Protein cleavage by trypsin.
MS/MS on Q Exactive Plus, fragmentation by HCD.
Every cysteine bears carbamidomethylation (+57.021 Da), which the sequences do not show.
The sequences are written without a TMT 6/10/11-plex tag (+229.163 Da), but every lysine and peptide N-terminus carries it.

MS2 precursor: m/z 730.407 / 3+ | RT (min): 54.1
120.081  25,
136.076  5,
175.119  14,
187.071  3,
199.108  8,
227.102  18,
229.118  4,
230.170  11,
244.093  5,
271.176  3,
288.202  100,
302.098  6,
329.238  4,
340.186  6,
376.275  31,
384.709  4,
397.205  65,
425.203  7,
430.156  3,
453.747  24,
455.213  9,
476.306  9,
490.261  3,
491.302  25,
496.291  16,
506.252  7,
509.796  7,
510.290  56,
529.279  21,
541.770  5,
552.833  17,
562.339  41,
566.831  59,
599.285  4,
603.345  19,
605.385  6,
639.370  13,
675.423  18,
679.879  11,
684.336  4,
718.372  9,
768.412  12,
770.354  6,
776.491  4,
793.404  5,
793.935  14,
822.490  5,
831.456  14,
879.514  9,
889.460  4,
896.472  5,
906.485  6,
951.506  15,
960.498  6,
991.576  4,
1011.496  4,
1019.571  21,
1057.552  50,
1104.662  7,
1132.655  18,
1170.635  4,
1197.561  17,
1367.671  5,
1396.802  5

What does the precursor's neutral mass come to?
That works out to 2188.199 Da: (m/z − 1.00728) × 3.

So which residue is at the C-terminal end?
The residue is arginine (R).

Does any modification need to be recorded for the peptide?
Modifications to report: none.

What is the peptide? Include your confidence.
  ERYDLIIPELDLSDLR (0.99)

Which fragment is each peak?
136.076 Imm-Y, 175.119 y(1), 199.108 internal PE-CO, 227.102 internal PE, 229.118 internal DL, 230.170 whole tag, 271.176 y(2)-NH3, 288.202 y(2), 340.186 internal IPE, 397.205 b(4) 2+, 453.747 b(5) 2+, 455.213 internal PELD, 490.261 y(4), 510.290 b(6) 2+, 529.279 y(9) 2+, 566.831 b(7) 2+, 603.345 y(5), 679.879 b(9) 2+, 718.372 y(6), 793.404 b(4), 793.935 b(11) 2+, 831.456 y(7), 889.460 b(5)-NH3, 906.485 b(5), 951.506 b(14) 2+, 960.498 y(8), 991.576 a(6), 1019.571 b(6), 1057.552 y(9), 1104.662 a(7), 1132.655 b(7), 1170.635 y(10), 1396.802 y(12)
Another precursor seems to contribute: VFYEQDADLGFLADK, charge 3, m/z 730.39; its peaks: 376.275 y(1), 476.306 b(2), 491.302 y(2), 562.339 y(3), 639.370 b(3), 675.423 y(4), 768.412 b(4), 822.490 y(5), 879.514 y(6), 896.472 b(5), 1011.496 b(6), 1197.561 b(8), 1367.671 b(10)